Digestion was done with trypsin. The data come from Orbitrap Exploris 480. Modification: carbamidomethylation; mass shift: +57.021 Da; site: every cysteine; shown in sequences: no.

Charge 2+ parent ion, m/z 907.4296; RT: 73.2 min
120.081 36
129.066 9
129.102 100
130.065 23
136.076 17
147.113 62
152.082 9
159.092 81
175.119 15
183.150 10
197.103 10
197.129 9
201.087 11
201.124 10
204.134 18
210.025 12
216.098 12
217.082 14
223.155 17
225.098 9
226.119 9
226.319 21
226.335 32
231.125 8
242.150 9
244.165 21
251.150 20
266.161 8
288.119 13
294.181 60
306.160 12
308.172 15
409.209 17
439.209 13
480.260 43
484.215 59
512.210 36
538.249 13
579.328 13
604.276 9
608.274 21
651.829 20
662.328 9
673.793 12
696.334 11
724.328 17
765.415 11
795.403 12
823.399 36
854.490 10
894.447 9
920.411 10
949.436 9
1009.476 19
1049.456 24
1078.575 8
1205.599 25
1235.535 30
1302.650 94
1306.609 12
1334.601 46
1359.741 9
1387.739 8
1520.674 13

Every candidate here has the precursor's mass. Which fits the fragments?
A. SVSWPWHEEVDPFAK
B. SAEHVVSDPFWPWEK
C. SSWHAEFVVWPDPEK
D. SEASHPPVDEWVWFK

The answer is SEASHPPVDEWVWFK, option D.

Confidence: 99%
Ions assigned: F immonium 120.081 | y1-H2O 129.102 | y1 147.113 | W immonium 159.092 | internal SH-CO 197.103 | internal PV 197.129 | internal EA 201.087 | b2 217.082 | internal SH 225.098 | b3 288.119 | y2 294.181 | internal PPVD 409.209 | y3 480.260 | a5 484.215 | b5 512.210 | internal PPVDE 538.249 | y4 579.328 | y10^2+ 651.829 | internal PPVDEW 724.328 | y5 765.415 | y6 894.447 | b9 920.411 | y7 1009.476 | b10 1049.456 | y9 1205.599 | b11 1235.535 | y10 1302.650 | a12 1306.609 | b12 1334.601 | b13 1520.674